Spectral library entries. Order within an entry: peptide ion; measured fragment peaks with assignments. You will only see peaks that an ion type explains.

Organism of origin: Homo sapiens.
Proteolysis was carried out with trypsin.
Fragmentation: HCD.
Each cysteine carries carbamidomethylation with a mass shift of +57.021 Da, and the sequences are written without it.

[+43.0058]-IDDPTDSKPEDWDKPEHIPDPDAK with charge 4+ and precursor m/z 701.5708
102.055 4 E immonium
129.102 100 a1
130.086 4 y1-NH3
147.112 10 y1
157.097 43 b1
200.139 4 y2-H2O
201.123 6 y2-NH3
213.086 6 internal DP
218.149 33 y2
272.123 10 b2
314.133 5 internal DPT
387.150 4 b3
401.165 4 internal PTDS
430.229 53 y4
529.260 7 internal PTDSK
559.779 5 y10++
605.036 8 y21++++
605.284 11 y21++++ M+1
623.824 8 y11++
642.308 21 y6
774.027 5 y20+++
774.367 9 y20+++ M+1
806.380 38 y21+++
844.721 10 y22+++
883.063 20 y23+++
944.938 13 y16++
994.454 13 b9-H2O
1118.540 5 y10
Confidence: near certain, 99%